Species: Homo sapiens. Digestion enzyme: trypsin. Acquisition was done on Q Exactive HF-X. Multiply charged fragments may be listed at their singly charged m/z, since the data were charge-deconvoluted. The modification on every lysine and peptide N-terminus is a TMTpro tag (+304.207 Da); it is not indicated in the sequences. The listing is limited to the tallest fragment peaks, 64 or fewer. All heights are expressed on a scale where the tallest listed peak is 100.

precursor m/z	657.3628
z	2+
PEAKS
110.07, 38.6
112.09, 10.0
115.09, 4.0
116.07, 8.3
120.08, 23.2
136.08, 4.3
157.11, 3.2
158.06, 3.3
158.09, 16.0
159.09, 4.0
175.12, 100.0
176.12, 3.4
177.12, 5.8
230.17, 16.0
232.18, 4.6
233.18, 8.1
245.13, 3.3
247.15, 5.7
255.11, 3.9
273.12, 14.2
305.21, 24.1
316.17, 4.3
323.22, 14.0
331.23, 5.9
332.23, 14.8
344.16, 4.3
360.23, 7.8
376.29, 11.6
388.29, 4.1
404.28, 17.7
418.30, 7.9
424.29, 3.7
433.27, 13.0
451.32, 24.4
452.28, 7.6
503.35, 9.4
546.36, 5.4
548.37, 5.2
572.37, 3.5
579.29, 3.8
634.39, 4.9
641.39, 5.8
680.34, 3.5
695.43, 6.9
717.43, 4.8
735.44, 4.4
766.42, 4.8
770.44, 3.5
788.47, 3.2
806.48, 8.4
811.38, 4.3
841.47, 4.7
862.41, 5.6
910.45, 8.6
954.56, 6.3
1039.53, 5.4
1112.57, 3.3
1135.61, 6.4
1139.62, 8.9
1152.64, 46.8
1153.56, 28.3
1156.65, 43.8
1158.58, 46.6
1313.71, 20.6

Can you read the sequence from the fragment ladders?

A precursor at m/z 657.3628 with charge 2+ means a neutral mass of 1312.711 Da.

y series read C-terminus first; origin at water plus a proton (19.018):
y1 175.12: +156.10 = R
y(n) 579.29: +404.17 = an open gap
y(n) 680.34: +101.05 = T
y(n) 811.38: +131.04 = M
y(n) 910.45: +99.07 = V
Delta (MH+ - last y): 403.27 = V with the terminal +304.21

b series from the N-terminal end, starting value H+ (1.007):
b1 404.28: +403.27 = V with the terminal +304.21
b2 503.35: +99.07 = V
b3 634.39: +131.04 = M
b4 735.44: +101.05 = T
b5 806.48: +71.04 = A

Between the cleavages of b 806.48 and y 175.12, by the precursor mass: 333.13 = a gap, perhaps M(+15.99) + W

So far the sequence reads VVMTA[gap 333.13]R, with masses in place of the unread parts.

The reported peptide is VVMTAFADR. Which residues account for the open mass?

Gap 333.13 -> FAD (333.132)
Calculated mass 1312.713 Da; observed 1312.711 Da.

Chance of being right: 0.99
Ions assigned: 175.12 = y1; 305.21 = tag ion; 120.08 = imm F; 1313.71 = precursor; 404.28 = b1; 158.09 = y1-NH3; 273.12 = y2-NH3; 376.29 = a1; 112.09 = imm R-NH3; 503.35 = b2; 910.45 = y8; 806.48 = b5; 634.39 = b3; 717.43 = b4-H2O; 735.44 = b4; 811.38 = y7; 344.16 = y3-NH3; 579.29 = y5; 680.34 = y6; 157.11 = y1-H2O; 788.47 = b5-H2O